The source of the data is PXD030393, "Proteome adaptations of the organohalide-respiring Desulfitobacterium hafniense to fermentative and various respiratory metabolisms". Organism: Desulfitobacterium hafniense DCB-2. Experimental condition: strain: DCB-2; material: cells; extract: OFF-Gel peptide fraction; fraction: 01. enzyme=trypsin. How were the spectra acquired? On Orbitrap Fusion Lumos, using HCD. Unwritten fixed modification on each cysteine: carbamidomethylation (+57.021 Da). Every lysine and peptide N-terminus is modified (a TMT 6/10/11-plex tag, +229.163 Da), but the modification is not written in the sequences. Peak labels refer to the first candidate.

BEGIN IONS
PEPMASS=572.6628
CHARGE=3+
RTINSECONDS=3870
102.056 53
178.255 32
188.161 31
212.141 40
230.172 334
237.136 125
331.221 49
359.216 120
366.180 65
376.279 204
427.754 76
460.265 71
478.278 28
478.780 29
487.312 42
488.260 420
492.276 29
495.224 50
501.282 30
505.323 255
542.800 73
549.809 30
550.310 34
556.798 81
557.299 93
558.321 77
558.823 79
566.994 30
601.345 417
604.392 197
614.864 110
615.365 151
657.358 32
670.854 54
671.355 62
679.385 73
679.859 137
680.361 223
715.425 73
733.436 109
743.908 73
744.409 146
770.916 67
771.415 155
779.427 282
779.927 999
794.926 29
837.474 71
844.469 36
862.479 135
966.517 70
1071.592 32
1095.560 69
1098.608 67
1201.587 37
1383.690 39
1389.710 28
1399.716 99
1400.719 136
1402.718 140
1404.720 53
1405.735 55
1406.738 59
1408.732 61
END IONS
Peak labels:
y1 +K: 376.279
y2 +E: 505.323
y3 +V: 604.392
y4 +E: 733.436
y5 +E: 862.479
y7 2+ +PR: 558.321
y8 2+ +I: 614.864
y9 2+ +E: 679.385
b1 +E: 359.216
b2 +E: 488.260
b3 +I: 601.345
b5 2+ +PR: 427.754
b6 2+ +E: 492.276
b7 2+ +E: 556.798
b9 2+ +VE: 670.854
y2-H2O: 487.312
y4-H2O: 715.425
y5-H2O: 844.469
y6-NH3 2+: 501.282
y7-NH3: 1098.608
y7-NH3 2+: 549.809
b5-NH3: 837.474
b6-NH3: 966.517
b7-NH3: 1095.560
a1: 331.221
a2: 460.265
imm E: 102.056
whole tag: 230.172
y7-NH3 2+ M+1: 550.310
b7 2+ M+1: 557.299
y7 2+ M+1: 558.823
y8 2+ M+1: 615.365
b9 2+ M+1: 671.355
Putative peptide: EEIPREEVEK [99%]
Mods: only the fixed ones | Chemical formula: C69[13C]8H128N16[15N]2O25 | Error: +9.2 ppm | Backbone bonds with an ion: 8 of 9 | Source protein: Flagellar protein FlaG protein (Dhaf_4161, B8FTS7) | Location: 48-57 | Organism: Desulfitobacterium hafniense | Stretches of unproven order: P4-R5